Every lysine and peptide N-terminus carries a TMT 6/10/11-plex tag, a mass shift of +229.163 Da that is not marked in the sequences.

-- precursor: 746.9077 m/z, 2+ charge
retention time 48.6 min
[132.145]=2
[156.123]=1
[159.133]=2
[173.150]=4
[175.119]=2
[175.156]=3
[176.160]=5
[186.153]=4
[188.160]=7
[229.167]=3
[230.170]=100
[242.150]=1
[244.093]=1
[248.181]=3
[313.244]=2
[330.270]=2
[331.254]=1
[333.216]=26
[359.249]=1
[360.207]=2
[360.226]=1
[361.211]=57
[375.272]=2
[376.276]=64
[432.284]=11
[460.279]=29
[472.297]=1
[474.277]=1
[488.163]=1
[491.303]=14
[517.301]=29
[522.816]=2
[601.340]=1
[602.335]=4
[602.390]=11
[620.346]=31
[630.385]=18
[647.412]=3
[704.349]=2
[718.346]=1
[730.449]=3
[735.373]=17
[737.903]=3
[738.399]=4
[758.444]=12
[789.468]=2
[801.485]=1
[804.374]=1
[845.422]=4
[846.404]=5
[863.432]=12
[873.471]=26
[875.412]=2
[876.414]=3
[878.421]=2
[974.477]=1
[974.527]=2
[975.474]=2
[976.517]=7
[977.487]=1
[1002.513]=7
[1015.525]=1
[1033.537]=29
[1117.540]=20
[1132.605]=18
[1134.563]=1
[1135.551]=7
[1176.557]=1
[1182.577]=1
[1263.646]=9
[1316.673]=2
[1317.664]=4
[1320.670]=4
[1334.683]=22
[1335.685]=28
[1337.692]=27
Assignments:
  376.276 y1
  491.303 y2
  620.346 y3
  735.373 y4
  863.432 y5
  976.517 y6
  1033.537 y7
  1132.605 y8
  361.211 b1
  460.279 b2
  517.301 b3
  630.385 b4
  758.444 b5
  873.471 b6
  1002.513 b7
  1117.540 b8
  359.249 y1-NH3
  474.277 y2-NH3
  602.335 y3-H2O
  718.346 y4-NH3
  845.422 y5-H2O
  846.404 y5-NH3
  1015.525 y7-H2O
  333.216 a1
  432.284 a2
  602.390 a4
  730.449 a5
  737.903 precursor-H2O++
  738.399 precursor-NH3++
  242.150 int. LQ
  244.093 int. QD
  488.163 int. QDED
  230.170 tag ion
Matches:
#1 MVGLQDEDK (firm, 99%)
Modifications: only the fixed ones; Elemental formula: C58[13C]8H111N13[15N]2O21S; Calculated monoisotopic mass: 1491.8009 Da; Mass error: -0.0 ppm; Intensity explained: 76%; Protein: GEO01508p1 (Dmel\CG8993, Q9W022); Precursor neutral mass: 1491.801 Da; Stretches of unproven order: none

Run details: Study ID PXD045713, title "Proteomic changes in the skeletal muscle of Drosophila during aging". The sample analysed here came from Drosophila melanogaster. Sample conditions: run type: fraction series; strain: w1118; material: thorax (skeletal muscle), male; mixed conditions: age 1 week and 8 weeks; fraction: 14. The sample was digested using trypsin. Setup: Orbitrap Fusion, HCD.